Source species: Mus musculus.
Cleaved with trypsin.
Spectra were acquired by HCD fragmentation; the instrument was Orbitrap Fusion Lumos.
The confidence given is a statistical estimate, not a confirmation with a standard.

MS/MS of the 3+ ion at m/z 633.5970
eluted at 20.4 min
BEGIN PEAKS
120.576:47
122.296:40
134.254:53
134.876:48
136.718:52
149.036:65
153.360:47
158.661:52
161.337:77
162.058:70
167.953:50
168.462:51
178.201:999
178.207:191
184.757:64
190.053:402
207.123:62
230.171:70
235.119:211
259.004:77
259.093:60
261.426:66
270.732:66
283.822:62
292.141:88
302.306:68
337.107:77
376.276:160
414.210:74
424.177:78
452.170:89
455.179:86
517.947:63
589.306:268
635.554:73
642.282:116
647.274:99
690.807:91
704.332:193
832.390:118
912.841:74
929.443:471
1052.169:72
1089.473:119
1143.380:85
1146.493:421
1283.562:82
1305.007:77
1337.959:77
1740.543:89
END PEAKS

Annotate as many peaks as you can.
- 589.306: y6
- 704.332: y7
- 832.390: y9
- 929.443: y10
- 1089.473: y11
- 1146.493: y12
- 1283.562: y13
- 642.282: y13++
- 690.807: y14++
- 190.053: b1
- 414.210: y4-NH3
- 455.179: b4-CH4SO
- 162.058: a1
- 292.141: int. PHG
- 452.170: int. PHGC(cam)

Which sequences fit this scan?
(ac)-M(ox)EEAPHGC(cam)PGADSAQAGR (confident, 99%)

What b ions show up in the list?
b1.